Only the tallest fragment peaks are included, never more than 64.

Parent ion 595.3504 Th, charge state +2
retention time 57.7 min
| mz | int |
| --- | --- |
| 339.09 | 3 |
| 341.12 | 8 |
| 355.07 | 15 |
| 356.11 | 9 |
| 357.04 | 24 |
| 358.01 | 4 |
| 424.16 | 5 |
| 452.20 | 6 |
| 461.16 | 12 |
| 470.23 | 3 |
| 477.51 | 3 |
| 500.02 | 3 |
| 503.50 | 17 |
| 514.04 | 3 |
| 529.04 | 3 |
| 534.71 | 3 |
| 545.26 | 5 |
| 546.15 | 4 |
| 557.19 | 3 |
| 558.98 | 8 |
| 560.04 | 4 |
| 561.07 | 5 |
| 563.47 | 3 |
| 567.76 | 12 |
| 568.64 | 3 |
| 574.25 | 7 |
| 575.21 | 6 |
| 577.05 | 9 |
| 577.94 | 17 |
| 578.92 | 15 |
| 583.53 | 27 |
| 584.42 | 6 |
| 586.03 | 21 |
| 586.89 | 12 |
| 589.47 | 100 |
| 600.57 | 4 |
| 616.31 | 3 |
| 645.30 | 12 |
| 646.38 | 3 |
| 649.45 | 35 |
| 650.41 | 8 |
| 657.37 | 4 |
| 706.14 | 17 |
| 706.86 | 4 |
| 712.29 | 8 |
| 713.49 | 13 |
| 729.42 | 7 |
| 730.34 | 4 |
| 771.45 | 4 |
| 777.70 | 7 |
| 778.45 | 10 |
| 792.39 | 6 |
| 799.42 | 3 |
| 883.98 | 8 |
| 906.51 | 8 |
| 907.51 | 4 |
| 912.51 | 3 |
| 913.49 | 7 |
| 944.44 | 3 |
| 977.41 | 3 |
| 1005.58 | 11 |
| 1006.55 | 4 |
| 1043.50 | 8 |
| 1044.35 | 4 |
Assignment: AIVNFALSQVK
Certainty: almost certain
Modifications: none | Precursor error: -0.3 ppm | Bond coverage: 8 of 10 | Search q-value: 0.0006 | Observed mass: 1188.686 Da
Peak assignments: y4 at 461.16, y5 at 574.25, y6 at 645.30, y7 at 792.39, y8 at 906.51, y9 at 1005.58, y9(2+) at 503.50, b5 at 545.26, b6 at 616.31, b7 at 729.42, b9 at 944.44, b10 at 1043.50, b7-NH3 at 712.29, b8-NH3 at 799.42, y6 iso1 at 646.38, b7 iso1 at 730.34, y8 iso1 at 907.51, y9 iso1 at 1006.55, b10 iso1 at 1044.35

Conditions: Protein digestion was performed with trypsin. The fragmentation method was CID. Fragment m/z values are accurate only to about 0.5.